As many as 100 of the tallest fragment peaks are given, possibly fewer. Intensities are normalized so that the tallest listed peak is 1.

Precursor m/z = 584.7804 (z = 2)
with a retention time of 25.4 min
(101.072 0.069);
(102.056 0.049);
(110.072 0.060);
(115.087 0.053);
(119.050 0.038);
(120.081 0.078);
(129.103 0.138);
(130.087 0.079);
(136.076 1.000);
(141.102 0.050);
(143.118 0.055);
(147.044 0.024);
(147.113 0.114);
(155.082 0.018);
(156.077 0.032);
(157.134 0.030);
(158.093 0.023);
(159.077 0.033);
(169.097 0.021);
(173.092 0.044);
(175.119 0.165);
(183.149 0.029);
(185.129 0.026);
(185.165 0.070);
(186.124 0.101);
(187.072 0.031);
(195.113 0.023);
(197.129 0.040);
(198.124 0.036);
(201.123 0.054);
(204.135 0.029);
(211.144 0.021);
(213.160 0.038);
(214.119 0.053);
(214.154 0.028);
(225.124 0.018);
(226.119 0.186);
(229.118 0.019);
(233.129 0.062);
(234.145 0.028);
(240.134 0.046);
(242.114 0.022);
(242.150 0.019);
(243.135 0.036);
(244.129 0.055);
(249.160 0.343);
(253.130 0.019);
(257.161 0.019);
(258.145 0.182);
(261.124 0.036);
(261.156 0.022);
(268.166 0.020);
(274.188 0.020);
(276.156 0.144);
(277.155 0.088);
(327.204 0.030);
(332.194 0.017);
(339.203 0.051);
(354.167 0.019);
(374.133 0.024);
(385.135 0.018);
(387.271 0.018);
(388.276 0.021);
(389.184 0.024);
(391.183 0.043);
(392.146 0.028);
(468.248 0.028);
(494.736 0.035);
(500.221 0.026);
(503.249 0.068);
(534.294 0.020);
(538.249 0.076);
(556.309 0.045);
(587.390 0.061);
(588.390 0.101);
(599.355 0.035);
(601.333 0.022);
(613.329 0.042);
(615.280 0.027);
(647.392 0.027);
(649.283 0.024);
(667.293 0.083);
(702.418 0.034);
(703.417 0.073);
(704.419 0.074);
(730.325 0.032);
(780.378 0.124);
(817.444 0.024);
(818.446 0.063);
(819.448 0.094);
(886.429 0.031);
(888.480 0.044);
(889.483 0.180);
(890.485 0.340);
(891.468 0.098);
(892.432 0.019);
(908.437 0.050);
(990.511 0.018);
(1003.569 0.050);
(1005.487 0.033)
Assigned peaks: 147.113 (y1 +K); 276.156 (y2 +E); 391.183 (y3 +D); 538.249 (y4 +F); 667.293 (y5 +E); 780.378 (y6 +I); 908.437 (y7 +Q); 1005.487 (y8 +P); 503.249 (y8^2); 261.124 (b2 +YP); 389.184 (b3 +Q); 129.103 (y1-H2O); 130.087 (y1-NH3); 258.145 (y2-H2O); 649.283 (y5-H2O); 494.736 (y8-NH3^2); 233.129 (a2); 339.203 (int(PQI)); 374.133 (int(EFD-H2O)); 392.146 (int(EFD)); 468.248 (int(PQIE)); 101.072 (imm Q); 102.056 (imm E); 120.081 (imm F); 136.076 (imm Y)
Shortlist:
1. YPQIEFDEK [very strong, 99%]
Order taken from the database: none

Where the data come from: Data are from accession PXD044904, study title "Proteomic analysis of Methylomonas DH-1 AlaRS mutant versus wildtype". The sample originates from Methylomonas sp. Conditions of this sample: strain: DH-1; material: cells; medium: nitrate mineral salts medium with 20% methane. Digestion of the proteins employed trypsin. Fragmentation: HCD; instrument: Q Exactive Plus.